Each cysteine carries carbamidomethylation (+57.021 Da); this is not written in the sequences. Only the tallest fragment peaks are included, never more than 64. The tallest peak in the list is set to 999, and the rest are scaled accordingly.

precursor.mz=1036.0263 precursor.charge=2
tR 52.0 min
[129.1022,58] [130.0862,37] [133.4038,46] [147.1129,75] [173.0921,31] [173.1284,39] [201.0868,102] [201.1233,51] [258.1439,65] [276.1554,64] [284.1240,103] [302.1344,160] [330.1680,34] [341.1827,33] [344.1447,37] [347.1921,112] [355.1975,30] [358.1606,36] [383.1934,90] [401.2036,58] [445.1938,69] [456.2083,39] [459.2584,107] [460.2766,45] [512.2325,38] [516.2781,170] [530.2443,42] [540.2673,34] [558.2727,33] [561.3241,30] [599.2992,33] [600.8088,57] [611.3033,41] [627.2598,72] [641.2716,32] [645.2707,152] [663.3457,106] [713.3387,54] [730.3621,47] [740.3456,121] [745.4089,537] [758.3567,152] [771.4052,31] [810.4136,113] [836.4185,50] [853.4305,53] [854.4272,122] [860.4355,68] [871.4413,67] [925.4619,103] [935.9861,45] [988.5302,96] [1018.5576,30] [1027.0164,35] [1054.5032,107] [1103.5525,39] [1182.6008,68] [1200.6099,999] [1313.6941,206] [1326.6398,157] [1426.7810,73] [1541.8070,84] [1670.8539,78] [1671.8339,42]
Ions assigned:
- 147.1129: y1
- 276.1554: y2
- 347.1921: y3
- 460.2766: y4
- 1541.8070: y14
- 771.4052: y14 2+
- 935.9861: y17 2+
- 201.0868: b2
- 302.1344: b3
- 530.2443: b5
- 129.1022: y1-H2O
- 130.0862: y1-NH3
- 258.1439: y2-H2O
- 330.1680: y3-NH3
- 284.1240: b3-H2O
- 512.2325: b5-H2O
- 641.2716: b6-H2O
- 854.4272: b16-NH3 2+
- 173.0921: a2
- 1027.0164: prec-H2O 2+
- 341.1827: internal-PDK
- 358.1606: internal-LDE
- 401.2036: internal-SLAE
- 456.2083: internal-PDKD
ID: AETLDELLPDKDPSSLAEK, moderate, 65% or AETLEDLLPDKDPSSLAEK, very weak, 10%
The peaks leave doubt about the order of one residue pair.
Neutral mass: 2070.038 Da

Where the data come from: Conditions of this sample: organism: Metallosphaera javensis; material: whole cells; treatment: none (host monoculture). The digesting enzyme was trypsin. Instrument: Orbitrap Exploris 480, HCD.